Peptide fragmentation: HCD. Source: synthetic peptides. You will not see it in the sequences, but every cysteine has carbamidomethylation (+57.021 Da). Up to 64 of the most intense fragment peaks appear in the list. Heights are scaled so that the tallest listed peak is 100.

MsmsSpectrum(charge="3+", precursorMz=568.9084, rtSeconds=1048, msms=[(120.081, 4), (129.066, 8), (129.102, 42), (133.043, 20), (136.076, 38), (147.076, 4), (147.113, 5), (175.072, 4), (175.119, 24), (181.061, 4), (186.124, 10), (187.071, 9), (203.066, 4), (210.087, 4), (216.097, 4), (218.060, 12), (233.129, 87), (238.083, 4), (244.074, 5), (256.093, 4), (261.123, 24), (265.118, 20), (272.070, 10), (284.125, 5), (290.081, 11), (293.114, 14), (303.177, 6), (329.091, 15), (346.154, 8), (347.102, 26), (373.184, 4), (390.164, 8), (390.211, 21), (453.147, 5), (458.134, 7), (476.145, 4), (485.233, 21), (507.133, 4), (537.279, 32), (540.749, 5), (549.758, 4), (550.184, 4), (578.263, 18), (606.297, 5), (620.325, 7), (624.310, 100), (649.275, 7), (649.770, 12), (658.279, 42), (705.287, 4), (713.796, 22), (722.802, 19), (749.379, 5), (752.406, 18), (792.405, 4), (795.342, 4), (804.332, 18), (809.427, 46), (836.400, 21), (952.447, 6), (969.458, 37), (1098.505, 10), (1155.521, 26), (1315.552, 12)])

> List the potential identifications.
PYECGECGKSFSQR 0.99

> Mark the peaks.
175.12  y1 +R
303.18  y2 +Q
390.21  y3 +S
537.28  y4 +F
624.31  y5 +S
752.41  y6 +K
809.43  y7 +G
969.46  y8 +C
485.23  y8^2+
1098.51  y9 +E
549.76  y9^2+
1155.52  y10 +G
578.26  y10^2+
1315.55  y11 +C
658.28  y11^2+
722.80  y12^2+ +E
804.33  y13^2+ +Y
261.12  b2 +PY
390.16  b3 +E
373.18  y3-NH3
606.30  y5-H2O
792.41  y7-NH3
540.75  y9-H2O^2+
649.28  y11-H2O^2+
649.77  y11-NH3^2+
713.80  y12-H2O^2+
233.13  a2
186.12  int(GK)
187.07  int(GE)
216.10  int(SQ)
218.06  int(CG)
265.12  int(YE-CO)
272.07  int(EC-H2O)
290.08  int(EC)
293.11  int(YE)
329.09  int(ECG-H2O)
346.15  int(CGK)
347.10  int(ECG)
453.15  int(YEC)
476.15  int(ECGE)
507.13  int(CGEC)
120.08  immonium F
133.04  immonium C(cam)
136.08  immonium Y

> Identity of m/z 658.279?
That's y11^2+ at m/z 658.279, in other words the last 11 residues (CGECGKSFSQR), charge 2+.